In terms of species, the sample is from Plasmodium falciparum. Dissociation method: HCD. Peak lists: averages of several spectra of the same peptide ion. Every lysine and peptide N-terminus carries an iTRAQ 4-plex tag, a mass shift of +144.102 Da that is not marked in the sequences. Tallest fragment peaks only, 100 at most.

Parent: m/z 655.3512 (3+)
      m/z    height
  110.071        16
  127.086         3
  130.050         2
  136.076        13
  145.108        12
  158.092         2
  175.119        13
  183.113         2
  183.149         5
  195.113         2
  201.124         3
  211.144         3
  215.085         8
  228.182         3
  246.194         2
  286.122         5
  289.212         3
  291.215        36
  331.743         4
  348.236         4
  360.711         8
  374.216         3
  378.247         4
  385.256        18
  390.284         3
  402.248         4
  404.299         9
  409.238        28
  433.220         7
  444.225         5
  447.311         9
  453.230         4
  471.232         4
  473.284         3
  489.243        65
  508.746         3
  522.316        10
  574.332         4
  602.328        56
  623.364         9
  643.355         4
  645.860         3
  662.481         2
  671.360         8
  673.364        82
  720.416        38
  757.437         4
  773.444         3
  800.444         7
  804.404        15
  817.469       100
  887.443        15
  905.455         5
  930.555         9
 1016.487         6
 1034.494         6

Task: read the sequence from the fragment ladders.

Precursor at m/z 655.3512 and 3+, hence neutral mass 1963.032 Da.

Series: y; read from: C-terminus; start: water plus a proton (19.018):
y1 175.119: +156.101 = R
y3 385.256: +210.137 = possibly L/I + P (order not shown)
y4 522.316: +137.060 = H
y5 623.364: +101.048 = T
y6 720.416: +97.052 = P
y7 817.469: +97.053 = P
y8 930.555: +113.086 = L/I
Gap from the last y ion to MH+: 1033.48 = a gap of unknown composition

Reading the b ions from the N-terminus, with a proton (1.007) as the start:
b? 374.216: +373.209 = possibly Q + T, after taking off the terminal +144.10 (order not shown)
b? 489.243: +115.027 = D
b? 602.328: +113.085 = L/I
b? 673.364: +71.036 = A
b? 804.404: +131.040 = M
b? 905.455: +101.051 = T
b? 1034.494: +129.039 = E

So far the sequence reads [373.209]DLAMTELPPTH[210.137]R, with masses in place of the unread parts. L stands for leucine or isoleucine, which have the same mass.

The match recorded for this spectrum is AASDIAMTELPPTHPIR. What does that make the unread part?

[iTRAQ4plex]-AAS weighs 373.208, for the gap of 373.209.
PI weighs 210.137, for the gap of 210.137.
Its calculated mass is 1963.032 Da, and the precursor gives 1963.032.

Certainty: 99%
Matched peaks: y1 175.119, y3 385.256, y4 522.316, y5 623.364, y6 720.416, y6(2+) 360.711, y7 817.469, y7(2+) 409.238, y8 930.555, b3 374.216, b4 489.243, b5 602.328, b6 673.364, b7 804.404, b8 905.455, b9 1034.494, y1-NH3 158.092, y7-NH3 800.444, b4-H2O 471.232, b8-H2O 887.443, b9-H2O 1016.487, a5 574.332, int. LP-CO 183.149, int. PP 195.113, int. LP 211.144, int. PPTH 433.220, int. PPTHPI 643.355, imm(H) 110.071, cleaved tag 145.108